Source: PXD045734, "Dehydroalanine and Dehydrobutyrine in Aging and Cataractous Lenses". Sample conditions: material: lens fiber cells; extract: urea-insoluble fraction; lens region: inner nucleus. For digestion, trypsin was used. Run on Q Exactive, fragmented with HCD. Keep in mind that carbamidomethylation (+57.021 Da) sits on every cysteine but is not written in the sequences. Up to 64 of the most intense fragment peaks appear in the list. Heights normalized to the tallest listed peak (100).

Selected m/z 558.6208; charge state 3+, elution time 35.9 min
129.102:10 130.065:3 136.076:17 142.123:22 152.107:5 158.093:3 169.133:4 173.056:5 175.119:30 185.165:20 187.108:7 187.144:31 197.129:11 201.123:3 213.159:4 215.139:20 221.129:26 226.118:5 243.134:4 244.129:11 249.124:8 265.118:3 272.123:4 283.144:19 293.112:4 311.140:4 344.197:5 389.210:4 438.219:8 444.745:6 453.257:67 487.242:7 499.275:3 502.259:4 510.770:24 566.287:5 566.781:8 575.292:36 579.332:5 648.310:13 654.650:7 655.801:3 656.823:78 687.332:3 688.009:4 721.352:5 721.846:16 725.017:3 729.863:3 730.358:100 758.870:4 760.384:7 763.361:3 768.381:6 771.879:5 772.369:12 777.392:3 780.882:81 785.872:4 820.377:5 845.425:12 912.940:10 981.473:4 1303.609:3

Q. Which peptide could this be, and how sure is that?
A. ITFYEDKNFQGRR [0.99]

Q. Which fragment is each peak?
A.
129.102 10 ?
130.065 3 ?
136.076 17 imm(Y)
142.123 22 ?
152.107 5 ?
158.093 3 y1-NH3+
169.133 4 ?
173.056 5 ?
175.119 30 y1+
185.165 20 ?
187.108 7 ?
187.144 31 a2+
197.129 11 b2-H2O+
201.123 3 ?
213.159 4 ?
215.139 20 b2+
221.129 26 int(TF-CO)
226.118 5 ?
243.134 4 ?
244.129 11 int(DK)
249.124 8 int(TF)
265.118 3 int(YE-CO)
272.123 4 ?
283.144 19 int(FY-CO)
293.112 4 int(YE)
311.140 4 int(FY)
344.197 5 b3-H2O+
389.210 4 y6++
438.219 8 y10+++
444.745 6 y7-NH3++
453.257 67 y7++
487.242 7 y11+++
499.275 3 y4-NH3+
502.259 4 y8-NH3++
510.770 24 y8++
566.287 5 y9-H2O++
566.781 8 y9-NH3++
575.292 36 y9++
579.332 5 ?
648.310 13 y10-NH3++
654.650 7 ?
655.801 3 ?
656.823 78 y10++
687.332 3 ?
688.009 4 ?
721.352 5 y11-H2O++
721.846 16 y11-NH3++
725.017 3 ?
729.863 3 ?
730.358 100 y11++
758.870 4 ?
760.384 7 y6-NH3+
763.361 3 ?
768.381 6 ?
771.879 5 y12-H2O++
772.369 12 y12-NH3++
777.392 3 ?
780.882 81 y12++
785.872 4 ?
820.377 5 ?
845.425 12 ?
912.940 10 ?
981.473 4 ?
1303.609 3 ?